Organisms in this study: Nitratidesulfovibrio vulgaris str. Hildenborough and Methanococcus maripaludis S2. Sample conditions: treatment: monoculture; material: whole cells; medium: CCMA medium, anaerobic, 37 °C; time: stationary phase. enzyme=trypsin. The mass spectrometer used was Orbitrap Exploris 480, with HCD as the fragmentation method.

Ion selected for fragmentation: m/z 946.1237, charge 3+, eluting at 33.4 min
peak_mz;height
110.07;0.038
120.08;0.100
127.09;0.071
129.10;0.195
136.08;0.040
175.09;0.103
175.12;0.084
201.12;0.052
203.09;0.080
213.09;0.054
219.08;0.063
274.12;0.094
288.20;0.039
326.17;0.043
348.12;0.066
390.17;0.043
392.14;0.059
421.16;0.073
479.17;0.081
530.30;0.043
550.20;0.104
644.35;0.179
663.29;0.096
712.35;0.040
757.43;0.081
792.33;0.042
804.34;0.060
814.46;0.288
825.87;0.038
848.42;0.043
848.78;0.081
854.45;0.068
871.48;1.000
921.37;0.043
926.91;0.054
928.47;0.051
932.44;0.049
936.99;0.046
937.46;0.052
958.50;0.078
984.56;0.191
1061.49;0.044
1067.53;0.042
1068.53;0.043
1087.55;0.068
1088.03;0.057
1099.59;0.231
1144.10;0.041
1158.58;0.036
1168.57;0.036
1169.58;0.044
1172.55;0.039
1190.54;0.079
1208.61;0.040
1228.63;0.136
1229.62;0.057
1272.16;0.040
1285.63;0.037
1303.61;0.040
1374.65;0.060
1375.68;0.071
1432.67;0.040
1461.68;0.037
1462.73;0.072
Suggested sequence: AMAM(ox)EIEEKPDISFEDIGGLNNQIR
ID confidence: good, 95%
Elemental formula: C120H194N32O43S2 | Monoisotopic mass: 2835.3419 Da | Bond coverage: 18 of 24 | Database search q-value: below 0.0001 | Species: Methanococcus maripaludis | Stretches of unproven order: A1-M2, K9-I12, S13-F14, N22-Q23
Fragment assignments: 175.12 (y(1)) | 288.20 (y(2)) | 530.30 (y(4)) | 644.35 (y(5)) | 757.43 (y(6)) | 814.46 (y(7)) | 871.48 (y(8)) | 984.56 (y(9)) | 1099.59 (y(10)) | 1228.63 (y(11)) | 1462.73 (y(13)) | 958.50 (y(17)^2+) | 1087.55 (y(19)^2+) | 1144.10 (y(20)^2+) | 1208.61 (y(21)^2+) | 203.09 (b(2)) | 274.12 (b(3)) | 421.16 (b(4)) | 550.20 (b(5)) | 663.29 (b(6)) | 792.33 (b(7)) | 921.37 (b(8)) | 926.91 (b(16)^2+) | 854.45 (y(8)-NH3) | 175.09 (a(2)) | 201.12 (int. IS) | 213.09 (int. PD) | 219.08 (int. AM(ox)) | 326.17 (int. PDI) | 348.12 (int. AM(ox)E) | 390.17 (int. M(ox)EI) | 120.08 (F immonium)